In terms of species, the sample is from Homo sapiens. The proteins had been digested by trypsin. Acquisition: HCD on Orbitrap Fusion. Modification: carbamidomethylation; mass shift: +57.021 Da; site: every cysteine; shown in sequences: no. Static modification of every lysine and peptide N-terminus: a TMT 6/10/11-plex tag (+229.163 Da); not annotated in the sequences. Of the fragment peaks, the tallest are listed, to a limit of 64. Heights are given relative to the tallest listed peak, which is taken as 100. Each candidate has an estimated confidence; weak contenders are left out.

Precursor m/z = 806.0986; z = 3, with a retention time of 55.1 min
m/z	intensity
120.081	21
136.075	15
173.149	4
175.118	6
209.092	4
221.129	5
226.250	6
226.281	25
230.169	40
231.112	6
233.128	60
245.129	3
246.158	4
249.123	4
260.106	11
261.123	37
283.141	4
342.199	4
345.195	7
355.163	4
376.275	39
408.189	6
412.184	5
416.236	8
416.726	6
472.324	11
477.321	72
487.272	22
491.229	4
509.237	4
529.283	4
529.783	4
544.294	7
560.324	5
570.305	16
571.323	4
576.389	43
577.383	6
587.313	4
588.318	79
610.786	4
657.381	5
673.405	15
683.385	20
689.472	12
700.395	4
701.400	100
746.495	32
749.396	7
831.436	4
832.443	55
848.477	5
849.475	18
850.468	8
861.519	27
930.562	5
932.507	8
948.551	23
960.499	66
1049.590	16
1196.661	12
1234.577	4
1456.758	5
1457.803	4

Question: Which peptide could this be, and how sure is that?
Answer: DAATIMQPYFTSN(+0.98)GLVTK
Assignment confidence: 99%

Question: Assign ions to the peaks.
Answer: 701.40 [b(5)] | 588.32 [b(4)] | 477.32 [y(2)] | 960.50 [b(7)] | 233.13 [internal PY-CO] | 832.44 [b(6)] | 576.39 [y(3)] | 230.17 [whole tag] | 376.28 [y(1)] | 261.12 [internal PY] | 746.50 [y(5)] | 861.52 [y(6)] | 948.55 [y(7)] | 487.27 [b(3)] | 120.08 [imm. F] | 683.39 [b(5)-H2O] | 1049.59 [y(8)] | 570.31 [b(4)-H2O] | 673.41 [a(5)] | 136.08 [imm. Y] | 689.47 [y(4)] | 1196.66 [y(9)] | 260.11 [internal MQ] | 932.51 [a(7)] | 416.24 [b(2)] | 345.20 [b(1)] | 231.11 [internal FT-H2O] | 408.19 [internal PYF] | 560.32 [a(4)] | 412.18 [internal YFT] | 221.13 [internal FT-CO] | 509.24 [internal PYFT] | 249.12 [internal FT] | 245.13 [internal IM]

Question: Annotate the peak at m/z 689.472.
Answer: The ion y(4) gives the peak at m/z 689.472; it corresponds to the last 4 residues (LVTK), charge 1+.

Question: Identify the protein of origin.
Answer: Cytoplasmic dynein 1 heavy chain 1 (DYNC1H1, Q14204), residues 2418 to 2435.